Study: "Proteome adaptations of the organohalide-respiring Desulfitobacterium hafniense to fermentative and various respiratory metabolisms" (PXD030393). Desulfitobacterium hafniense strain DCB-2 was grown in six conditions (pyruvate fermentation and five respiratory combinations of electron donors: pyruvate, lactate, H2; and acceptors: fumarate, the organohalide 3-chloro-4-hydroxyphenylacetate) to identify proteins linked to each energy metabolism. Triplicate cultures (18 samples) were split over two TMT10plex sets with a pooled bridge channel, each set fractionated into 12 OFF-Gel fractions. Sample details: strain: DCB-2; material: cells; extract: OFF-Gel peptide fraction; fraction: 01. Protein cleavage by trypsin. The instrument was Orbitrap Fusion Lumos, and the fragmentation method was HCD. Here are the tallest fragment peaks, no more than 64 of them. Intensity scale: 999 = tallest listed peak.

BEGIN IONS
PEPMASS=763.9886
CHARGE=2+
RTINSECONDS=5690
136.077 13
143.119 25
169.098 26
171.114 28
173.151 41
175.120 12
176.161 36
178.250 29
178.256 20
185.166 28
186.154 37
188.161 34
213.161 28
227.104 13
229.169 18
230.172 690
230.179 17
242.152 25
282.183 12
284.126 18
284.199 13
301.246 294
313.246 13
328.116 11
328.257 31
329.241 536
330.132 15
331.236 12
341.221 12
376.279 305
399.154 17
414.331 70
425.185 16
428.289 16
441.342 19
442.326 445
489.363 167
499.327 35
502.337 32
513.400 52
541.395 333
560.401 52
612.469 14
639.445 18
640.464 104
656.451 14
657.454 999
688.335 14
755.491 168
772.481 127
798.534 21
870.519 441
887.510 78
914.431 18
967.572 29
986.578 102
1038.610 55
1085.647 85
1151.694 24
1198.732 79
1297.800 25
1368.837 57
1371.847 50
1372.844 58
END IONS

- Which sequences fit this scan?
  1) (+229.16)-VIVVDDPALK(+229.16), probability 99%

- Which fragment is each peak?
  169.10: internal PA; 185.17: internal IV-CO; 213.16: internal IV; 230.17: cleaved tag; 282.18: internal PAL; 284.13: internal DPA; 301.25: a1; 328.12: internal DDP; 329.24: b1; 330.13: internal VDD; 376.28: y1; 399.15: internal DDPA; 414.33: a2; 442.33: b2; 489.36: y2; 513.40: a3; 541.40: b3; 560.40: y3; 612.47: a4; 639.45: y4-H2O; 640.46: b4; 657.45: y4; 755.49: b5; 772.48: y5; 870.52: b6; 887.51: y6; 967.57: b7; 986.58: y7; 1038.61: b8; 1085.65: y8; 1151.69: b9; 1198.73: y9